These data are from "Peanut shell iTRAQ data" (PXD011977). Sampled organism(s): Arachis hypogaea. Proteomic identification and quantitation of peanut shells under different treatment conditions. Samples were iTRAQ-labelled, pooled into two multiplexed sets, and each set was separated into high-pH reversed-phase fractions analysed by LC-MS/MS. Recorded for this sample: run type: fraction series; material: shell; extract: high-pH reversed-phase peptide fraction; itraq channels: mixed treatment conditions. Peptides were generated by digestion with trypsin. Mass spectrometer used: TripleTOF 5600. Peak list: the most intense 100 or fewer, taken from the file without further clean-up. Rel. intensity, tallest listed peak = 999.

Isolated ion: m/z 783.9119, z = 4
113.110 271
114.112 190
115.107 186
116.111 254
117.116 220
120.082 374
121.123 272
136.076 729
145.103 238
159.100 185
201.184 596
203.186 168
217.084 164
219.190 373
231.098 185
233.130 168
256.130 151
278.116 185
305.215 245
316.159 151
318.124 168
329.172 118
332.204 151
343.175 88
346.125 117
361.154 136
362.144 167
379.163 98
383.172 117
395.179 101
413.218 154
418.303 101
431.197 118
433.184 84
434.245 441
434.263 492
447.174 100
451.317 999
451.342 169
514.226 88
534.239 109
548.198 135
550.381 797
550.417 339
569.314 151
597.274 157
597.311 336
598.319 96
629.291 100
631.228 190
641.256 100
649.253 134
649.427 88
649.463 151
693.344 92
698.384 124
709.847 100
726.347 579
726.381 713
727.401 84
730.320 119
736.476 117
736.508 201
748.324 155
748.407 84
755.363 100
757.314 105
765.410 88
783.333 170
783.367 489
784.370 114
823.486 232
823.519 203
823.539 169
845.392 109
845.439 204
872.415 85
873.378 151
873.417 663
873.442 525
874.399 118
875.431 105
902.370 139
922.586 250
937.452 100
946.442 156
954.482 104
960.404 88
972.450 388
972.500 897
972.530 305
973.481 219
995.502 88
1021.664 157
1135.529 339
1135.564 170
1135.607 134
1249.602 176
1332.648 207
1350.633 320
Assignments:
451.317,y1 +K[iTRAQ8plex]
550.381,y2 +V
649.463,y3 +V
736.476,y4 +S
823.519,y5 +S
922.586,y6 +V
1021.664,y7 +V
727.401,y11 2+
434.263,b1 +[iTRAQ8plex]-E
597.311,b2 +Y
726.347,b3 +E
873.442,b4 +F
972.500,b5 +V
1135.564,b6 +Y
1249.602,b7 +N
1350.633,b8 +T
954.482,b5-H2O
1332.648,b8-H2O
569.314,a2
845.439,a4
346.125,int DTE
379.163,int YNT
431.197,int EMAV
447.174,int TDTE
136.076,Y immonium
305.215,intact tag
113.110,reporter
114.112,reporter
115.107,reporter
116.111,reporter
117.116,reporter
598.319,b2 isotope
Match: [iTRAQ8plex]-EYEFVYNTLTDTEMAVVSSVVK[iTRAQ8plex] 99%
Chemical formula: C127[13C]14H222N30[15N]2O45S; Intensity explained: 43%; Bond coverage: 16 of 21; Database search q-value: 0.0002; Measured neutral mass: 3131.618 Da